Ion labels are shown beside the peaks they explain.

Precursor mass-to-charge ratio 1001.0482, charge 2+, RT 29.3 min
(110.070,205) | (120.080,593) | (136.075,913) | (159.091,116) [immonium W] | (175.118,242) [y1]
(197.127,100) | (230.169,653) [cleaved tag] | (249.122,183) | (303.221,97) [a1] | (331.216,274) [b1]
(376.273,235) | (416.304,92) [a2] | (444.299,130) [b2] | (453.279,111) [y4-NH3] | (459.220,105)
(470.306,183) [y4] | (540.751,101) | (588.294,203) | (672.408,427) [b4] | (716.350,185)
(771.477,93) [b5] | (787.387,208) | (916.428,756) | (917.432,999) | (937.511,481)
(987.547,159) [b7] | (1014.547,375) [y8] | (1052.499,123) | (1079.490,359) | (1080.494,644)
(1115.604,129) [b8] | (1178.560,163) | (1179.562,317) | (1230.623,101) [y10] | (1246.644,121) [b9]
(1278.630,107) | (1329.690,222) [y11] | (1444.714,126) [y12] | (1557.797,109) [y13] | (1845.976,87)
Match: [+229.1629]-TILDVTDQMWVPVVR, confident
PTMs: a TMT 6/10/11-plex tag on the N-terminus; Molecular formula: C88[13C]4H150N21[15N]O25S; Monoisotopic mass: 2000.0968 Da; Mass error: -7.5 ppm; Explained intensity: 35%; Bond coverage: 10 of 14; Precursor neutral mass: 2000.082 Da; Termini: one end was not made by the enzyme; Order not shown by the fragments: T6-D7, W10-V11, P12-V14

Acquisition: Enzymatic digestion was performed using trypsin. Ions fragmented via HCD.